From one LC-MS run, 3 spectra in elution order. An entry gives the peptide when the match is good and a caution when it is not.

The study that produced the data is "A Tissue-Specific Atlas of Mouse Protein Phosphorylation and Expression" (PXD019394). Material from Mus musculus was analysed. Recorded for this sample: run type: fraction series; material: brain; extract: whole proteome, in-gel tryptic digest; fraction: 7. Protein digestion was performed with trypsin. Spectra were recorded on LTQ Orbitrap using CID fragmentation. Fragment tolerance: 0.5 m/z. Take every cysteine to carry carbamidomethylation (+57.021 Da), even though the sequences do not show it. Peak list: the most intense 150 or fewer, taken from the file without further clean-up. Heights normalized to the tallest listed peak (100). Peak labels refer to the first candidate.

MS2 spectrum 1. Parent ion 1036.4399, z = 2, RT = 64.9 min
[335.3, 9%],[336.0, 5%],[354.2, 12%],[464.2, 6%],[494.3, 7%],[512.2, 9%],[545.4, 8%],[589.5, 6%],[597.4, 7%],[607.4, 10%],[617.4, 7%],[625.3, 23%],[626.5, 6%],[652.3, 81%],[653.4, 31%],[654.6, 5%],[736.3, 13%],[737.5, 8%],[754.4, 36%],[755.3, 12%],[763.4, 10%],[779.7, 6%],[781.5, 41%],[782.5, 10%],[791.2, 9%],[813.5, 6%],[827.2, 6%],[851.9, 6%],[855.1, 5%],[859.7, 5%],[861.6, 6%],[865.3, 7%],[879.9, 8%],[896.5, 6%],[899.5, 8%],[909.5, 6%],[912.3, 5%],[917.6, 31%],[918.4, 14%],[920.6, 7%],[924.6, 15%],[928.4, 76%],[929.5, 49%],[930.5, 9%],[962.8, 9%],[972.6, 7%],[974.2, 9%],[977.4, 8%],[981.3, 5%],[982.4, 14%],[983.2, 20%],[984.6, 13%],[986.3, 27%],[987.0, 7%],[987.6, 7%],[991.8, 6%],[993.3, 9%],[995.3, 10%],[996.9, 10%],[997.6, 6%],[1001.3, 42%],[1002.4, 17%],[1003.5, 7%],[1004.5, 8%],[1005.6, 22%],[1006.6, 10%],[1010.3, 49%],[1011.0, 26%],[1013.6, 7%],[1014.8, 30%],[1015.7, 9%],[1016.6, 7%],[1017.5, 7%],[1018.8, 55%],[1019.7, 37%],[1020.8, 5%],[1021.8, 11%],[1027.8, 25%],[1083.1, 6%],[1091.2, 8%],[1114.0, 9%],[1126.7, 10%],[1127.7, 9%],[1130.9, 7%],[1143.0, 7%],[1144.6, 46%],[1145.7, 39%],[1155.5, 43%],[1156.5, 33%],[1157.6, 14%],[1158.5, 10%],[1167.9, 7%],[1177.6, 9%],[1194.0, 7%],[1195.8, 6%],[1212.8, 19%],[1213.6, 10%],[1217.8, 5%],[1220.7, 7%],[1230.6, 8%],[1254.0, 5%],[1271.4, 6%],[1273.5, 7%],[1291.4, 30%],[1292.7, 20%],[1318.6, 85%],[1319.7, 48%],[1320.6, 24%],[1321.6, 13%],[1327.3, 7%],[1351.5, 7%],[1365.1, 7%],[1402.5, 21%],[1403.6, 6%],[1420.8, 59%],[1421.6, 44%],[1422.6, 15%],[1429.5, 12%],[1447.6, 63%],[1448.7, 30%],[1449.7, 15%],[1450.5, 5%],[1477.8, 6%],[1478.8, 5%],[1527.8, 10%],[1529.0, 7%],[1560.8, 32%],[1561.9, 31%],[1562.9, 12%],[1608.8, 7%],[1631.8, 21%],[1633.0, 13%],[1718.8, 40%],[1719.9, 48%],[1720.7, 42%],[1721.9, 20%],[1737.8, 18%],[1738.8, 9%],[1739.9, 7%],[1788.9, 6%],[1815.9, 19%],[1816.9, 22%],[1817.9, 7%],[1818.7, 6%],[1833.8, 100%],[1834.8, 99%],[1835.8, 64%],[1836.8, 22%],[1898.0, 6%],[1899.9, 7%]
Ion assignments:
y2 335.3
y3 464.2
y5 652.3
y6 781.5
y7 928.4
y9 1155.5
y10 1318.6
y11 1447.6
y12 1560.8
y13 1631.8
y14 1718.8
y15 1833.8
y16++ 986.3
b3 354.2
b5 512.2
b6 625.3
b7 754.4
b10 1144.6
b12 1420.8
b13 1477.8
b14 1608.8
b15 1737.8
y6-H2O 763.4
y15-H2O 1815.9
b5-H2O 494.3
b6-H2O 607.4
b7-H2O 736.3
b8-H2O 899.5
b9-H2O 1013.6
a6 597.4
y15++ or b8 917.6
precursor-H2O++ 1027.8
b6 M+1 626.5
y5 M+1 653.4
b7 M+1 755.3
y6 M+1 782.5
y7 M+1 929.5
b10 M+1 1145.7
y9 M+1 1156.5
y10 M+1 1319.7
b12 M+1 1421.6
y11 M+1 1448.7
b13 M+1 1478.8
y12 M+1 1561.9
b15 M+1 1738.8
y15-H2O M+1 1816.9
y15 M+1 1834.8
Best hit: THN(+0.98)SALEYNIFEGMECR
Certainty: near certain
Next best: none
Modifications: deamidation on N3 | Molecular formula: C87H130N24O31S2 | Source protein: Dihydropyrimidinase-related protein 2 (Dpysl2, O08553) | Measured neutral mass: 2070.865 Da

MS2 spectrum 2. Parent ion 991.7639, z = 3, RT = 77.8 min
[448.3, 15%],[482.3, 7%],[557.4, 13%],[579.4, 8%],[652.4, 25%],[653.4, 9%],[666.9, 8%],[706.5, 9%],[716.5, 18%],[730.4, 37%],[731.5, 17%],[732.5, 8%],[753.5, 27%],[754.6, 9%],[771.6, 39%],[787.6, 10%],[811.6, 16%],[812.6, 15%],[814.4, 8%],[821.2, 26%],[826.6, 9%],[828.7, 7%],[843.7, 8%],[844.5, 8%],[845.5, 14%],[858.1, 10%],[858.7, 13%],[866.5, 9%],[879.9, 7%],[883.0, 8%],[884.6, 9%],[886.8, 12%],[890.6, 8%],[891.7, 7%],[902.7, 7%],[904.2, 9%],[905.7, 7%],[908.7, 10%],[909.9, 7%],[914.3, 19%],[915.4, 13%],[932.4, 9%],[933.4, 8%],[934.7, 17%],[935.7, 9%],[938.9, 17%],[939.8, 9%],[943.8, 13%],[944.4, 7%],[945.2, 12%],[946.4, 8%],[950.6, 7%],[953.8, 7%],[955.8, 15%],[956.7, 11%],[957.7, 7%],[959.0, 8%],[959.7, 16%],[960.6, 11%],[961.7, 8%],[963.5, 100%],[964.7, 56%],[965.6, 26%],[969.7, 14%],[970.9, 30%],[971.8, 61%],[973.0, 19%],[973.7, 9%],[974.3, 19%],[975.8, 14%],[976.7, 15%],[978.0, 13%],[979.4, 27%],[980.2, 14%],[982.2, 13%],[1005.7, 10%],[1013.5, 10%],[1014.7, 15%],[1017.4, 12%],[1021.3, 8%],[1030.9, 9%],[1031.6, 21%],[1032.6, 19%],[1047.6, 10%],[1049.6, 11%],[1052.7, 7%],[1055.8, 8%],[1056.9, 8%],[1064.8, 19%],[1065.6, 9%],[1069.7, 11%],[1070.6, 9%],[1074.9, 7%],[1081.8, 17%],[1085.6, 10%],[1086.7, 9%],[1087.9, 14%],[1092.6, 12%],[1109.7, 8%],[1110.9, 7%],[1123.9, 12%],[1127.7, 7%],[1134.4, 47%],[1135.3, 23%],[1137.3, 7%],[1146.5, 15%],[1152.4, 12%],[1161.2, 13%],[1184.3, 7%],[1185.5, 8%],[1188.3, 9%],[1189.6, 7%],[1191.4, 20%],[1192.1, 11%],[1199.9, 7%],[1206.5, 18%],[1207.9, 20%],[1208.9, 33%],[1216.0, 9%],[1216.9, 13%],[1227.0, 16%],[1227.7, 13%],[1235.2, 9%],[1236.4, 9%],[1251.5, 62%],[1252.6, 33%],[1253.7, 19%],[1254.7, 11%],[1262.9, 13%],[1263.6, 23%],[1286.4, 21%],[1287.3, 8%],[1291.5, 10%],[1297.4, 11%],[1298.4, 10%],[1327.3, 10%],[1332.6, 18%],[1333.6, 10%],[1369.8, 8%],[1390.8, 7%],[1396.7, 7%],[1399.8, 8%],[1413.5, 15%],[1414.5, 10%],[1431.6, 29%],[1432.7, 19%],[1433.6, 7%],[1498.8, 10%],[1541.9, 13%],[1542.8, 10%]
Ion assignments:
y3 448.3
y5 652.4
y6 753.5
y7 866.5
y8 963.5
y8++ 482.3
y9 1092.6
y13++ 771.6
y16++ 971.8
b6 845.5
b7 932.4
b8 1031.6
b9 1146.5
b10 1332.6
b11 1431.6
b21++ 1263.6
y10-H2O 1189.6
y23-H2O++ 1396.7
y5 M+1 653.4
y6 M+1 754.6
y8 M+1 964.7
b10 M+1 1333.6
b11 M+1 1432.7
Best hit: YM(+15.99)YNQESVDWVGDYN(+0.98)EPLTGFSWR
Certainty: toss-up
Next best: YM(+15.99)YNQESVDWVGDYNEPLTGFSWR at M+1 (long shot)
The extra dalton could be deamidation or an isotope peak.
Source protein: Atlastin-1 (Atl1, Q8BH66) | Measured neutral mass: 2972.270 Da

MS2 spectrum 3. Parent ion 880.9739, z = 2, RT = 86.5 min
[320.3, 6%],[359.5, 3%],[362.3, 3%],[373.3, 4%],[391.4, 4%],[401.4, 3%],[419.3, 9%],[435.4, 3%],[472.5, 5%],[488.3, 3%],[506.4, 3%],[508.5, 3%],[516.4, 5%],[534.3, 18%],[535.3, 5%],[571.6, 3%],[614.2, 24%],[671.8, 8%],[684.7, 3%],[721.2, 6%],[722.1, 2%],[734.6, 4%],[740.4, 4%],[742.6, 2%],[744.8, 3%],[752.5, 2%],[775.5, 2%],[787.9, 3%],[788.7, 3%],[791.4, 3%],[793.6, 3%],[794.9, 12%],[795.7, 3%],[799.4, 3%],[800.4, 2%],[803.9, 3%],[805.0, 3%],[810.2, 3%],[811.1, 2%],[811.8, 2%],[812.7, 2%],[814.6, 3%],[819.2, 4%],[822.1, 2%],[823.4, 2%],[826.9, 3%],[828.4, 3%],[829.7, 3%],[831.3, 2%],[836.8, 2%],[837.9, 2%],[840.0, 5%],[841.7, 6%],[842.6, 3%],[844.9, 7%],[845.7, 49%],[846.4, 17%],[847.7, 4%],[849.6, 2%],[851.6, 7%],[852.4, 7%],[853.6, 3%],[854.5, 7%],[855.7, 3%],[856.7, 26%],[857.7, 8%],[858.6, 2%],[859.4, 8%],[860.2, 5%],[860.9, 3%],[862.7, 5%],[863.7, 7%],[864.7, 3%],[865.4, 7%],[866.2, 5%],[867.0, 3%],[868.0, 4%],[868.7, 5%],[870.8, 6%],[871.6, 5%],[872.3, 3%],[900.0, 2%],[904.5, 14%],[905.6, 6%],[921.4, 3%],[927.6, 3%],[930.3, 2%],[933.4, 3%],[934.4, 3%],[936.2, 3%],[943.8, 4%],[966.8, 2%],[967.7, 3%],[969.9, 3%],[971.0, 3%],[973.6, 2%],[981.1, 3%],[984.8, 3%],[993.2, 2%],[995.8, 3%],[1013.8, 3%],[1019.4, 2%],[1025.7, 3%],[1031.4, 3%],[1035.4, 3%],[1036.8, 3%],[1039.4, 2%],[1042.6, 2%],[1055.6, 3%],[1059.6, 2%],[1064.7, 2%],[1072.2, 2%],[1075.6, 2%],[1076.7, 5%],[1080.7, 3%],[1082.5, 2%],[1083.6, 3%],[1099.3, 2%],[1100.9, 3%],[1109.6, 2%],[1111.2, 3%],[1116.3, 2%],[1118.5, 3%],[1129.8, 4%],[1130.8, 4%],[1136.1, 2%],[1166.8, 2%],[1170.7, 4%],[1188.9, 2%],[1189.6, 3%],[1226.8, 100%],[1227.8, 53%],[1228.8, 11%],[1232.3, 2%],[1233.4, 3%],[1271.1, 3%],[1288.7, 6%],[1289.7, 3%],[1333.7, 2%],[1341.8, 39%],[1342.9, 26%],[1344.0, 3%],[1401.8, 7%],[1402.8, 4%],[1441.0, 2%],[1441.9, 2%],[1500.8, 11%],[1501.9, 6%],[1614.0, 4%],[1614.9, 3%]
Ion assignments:
y4 472.5
y8 856.7
y10 1129.8
y11 1226.8
y11++ 614.2
y12 1341.8
y14++ 794.9
b4 419.3
b5 534.3
b7 791.4
b8 904.5
b11 1189.6
b12 1288.7
b13 1401.8
b14 1500.8
b15 1614.0
a5 506.4
b5 M+1 535.3
y8 M+1 857.7
b8 M+1 905.6
y11 M+1 1227.8
b12 M+1 1289.7
y12 M+1 1342.9
b13 M+1 1402.8
b14 M+1 1501.9
b15 M+1 1614.9
Best hit: GDFVDPCLGDLVLVLK at M+1
Certainty: near certain
Next best: none
Modifications: only the fixed ones | Molecular formula: C80H130N18O24S | Source protein: Fatty-acid amide hydrolase 1 (Faah, O08914) | Measured neutral mass: 1759.933 Da (M+1 peak)